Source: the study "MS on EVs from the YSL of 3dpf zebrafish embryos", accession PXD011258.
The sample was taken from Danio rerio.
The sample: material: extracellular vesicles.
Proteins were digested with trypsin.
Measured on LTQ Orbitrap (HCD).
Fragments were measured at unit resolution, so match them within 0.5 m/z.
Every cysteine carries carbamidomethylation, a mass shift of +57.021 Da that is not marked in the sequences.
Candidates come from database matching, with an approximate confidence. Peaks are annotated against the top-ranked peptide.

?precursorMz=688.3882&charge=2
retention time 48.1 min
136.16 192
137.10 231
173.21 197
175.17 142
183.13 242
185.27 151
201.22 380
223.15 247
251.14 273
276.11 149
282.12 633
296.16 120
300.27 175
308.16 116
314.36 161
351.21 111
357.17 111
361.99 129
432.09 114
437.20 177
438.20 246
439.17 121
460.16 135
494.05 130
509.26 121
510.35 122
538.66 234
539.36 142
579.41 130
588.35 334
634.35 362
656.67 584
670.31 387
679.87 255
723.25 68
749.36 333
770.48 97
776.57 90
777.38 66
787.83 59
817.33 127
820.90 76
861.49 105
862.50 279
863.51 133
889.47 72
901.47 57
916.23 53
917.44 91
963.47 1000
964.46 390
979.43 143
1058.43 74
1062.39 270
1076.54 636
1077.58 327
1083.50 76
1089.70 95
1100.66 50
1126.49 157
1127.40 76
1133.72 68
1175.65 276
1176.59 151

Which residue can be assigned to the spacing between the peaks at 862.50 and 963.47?
A gap of 100.97 fits threonine (T), residue mass 101.05.

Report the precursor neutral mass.
Subtract 1.00728 from the m/z and multiply the result by 2: 1374.762 Da.

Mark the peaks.
276.11 [y2+ +EK] | 634.35 [y5+ +TKE] | 749.36 [y6+ +D] | 862.50 [y7+ +L] | 963.47 [y8+ +T] | 1076.54 [y9+ +I] | 1175.65 [y10+ +V] | 588.35 [y10++] | 201.22 [b2+ +VT] | 300.27 [b3+ +V] | 1100.66 [b10+] | 1058.43 [y9-H2O+] | 183.13 [b2-H2O+] | 282.12 [b3-H2O+] | 1083.50 [b10-NH3+] | 173.21 [a2+] | 863.51 [y7+ M+1] | 964.46 [y8+ M+1] | 1077.58 [y9+ M+1] | 1176.59 [y10+ M+1]

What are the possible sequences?
1. VTVITLDTKEEK 0.99

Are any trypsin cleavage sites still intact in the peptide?
The enzyme failed to cut after K9, giving a count of 1.

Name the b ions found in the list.
b2, b3 and b10.